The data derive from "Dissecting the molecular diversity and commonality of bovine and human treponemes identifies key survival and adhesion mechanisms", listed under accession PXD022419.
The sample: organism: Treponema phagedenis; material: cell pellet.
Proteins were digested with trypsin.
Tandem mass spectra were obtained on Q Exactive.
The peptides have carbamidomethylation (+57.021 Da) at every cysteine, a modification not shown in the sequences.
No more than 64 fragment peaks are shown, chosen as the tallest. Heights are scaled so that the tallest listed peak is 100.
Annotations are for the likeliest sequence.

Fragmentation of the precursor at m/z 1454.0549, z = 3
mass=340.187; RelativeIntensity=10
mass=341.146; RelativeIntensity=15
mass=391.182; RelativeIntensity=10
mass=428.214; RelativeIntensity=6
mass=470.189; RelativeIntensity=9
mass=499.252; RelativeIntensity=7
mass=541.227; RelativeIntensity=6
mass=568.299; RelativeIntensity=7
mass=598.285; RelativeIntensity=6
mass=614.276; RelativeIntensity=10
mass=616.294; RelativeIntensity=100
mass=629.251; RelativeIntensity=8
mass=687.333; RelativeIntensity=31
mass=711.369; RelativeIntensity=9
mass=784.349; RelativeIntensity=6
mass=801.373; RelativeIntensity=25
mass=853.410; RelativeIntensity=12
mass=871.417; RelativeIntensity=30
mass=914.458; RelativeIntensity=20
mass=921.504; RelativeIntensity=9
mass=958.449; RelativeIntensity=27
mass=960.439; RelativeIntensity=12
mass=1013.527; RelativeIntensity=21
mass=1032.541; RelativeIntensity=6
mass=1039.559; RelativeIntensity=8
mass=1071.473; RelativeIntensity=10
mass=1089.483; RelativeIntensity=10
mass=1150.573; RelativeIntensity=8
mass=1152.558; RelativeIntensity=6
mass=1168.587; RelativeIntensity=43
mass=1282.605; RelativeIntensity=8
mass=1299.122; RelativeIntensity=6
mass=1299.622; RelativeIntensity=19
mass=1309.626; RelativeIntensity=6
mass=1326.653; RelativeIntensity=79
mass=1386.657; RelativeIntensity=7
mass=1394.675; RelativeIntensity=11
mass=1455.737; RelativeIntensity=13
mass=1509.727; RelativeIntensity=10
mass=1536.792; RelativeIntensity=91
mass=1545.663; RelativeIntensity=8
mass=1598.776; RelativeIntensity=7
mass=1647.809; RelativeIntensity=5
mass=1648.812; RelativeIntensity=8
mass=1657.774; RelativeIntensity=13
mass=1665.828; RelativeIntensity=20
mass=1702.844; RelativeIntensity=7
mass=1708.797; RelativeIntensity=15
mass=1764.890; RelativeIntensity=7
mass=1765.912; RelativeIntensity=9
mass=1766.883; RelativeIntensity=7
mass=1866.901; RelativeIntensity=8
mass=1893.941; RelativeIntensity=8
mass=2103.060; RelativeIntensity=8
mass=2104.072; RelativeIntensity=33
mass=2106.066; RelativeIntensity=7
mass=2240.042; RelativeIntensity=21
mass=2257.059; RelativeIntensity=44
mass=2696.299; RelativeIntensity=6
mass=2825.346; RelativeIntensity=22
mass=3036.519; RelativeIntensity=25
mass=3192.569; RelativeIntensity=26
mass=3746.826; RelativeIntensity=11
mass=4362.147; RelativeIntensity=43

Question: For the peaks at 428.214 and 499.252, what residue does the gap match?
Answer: It works out to 71.038, which fits alanine (A) (residue mass 71.037).

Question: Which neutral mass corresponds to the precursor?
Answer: 4359.143 Da. Working: subtract the proton mass 1.00728 from the m/z, then multiply by 3.

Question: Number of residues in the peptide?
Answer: 40 amino acid residues.

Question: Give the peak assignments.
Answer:
  391.182 y3
  616.294 y5
  687.333 y6
  801.373 y7
  914.458 y8
  1013.527 y9
  1326.653 y12
  1536.792 y14
  1665.828 y15
  1764.890 y16
  1893.941 y17
  2104.072 y19
  3192.569 y29
  3746.826 y34
  428.214 b4
  499.252 b5
  614.276 b6
  871.417 b8
  958.449 b9
  1168.587 b11
  1394.675 b13
  1708.797 b16
  2257.059 b21
  598.285 y5-H2O
  784.349 y7-NH3
  1309.626 y12-NH3
  711.369 y13-H2O++
  1647.809 y15-H2O
  1648.812 y15-NH3
  853.410 b8-H2O
  1150.573 b11-H2O
  2240.042 b21-NH3
  340.187 internal-LPE
  341.146 internal-PEN
  470.189 internal-PQDE
  541.227 internal-PENAE
  568.299 internal-PIEVE

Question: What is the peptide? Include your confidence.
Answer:
1. LANEADKESPLPENAEGFSKEPIEVEPLPTDVLNAPQDEK [0.99]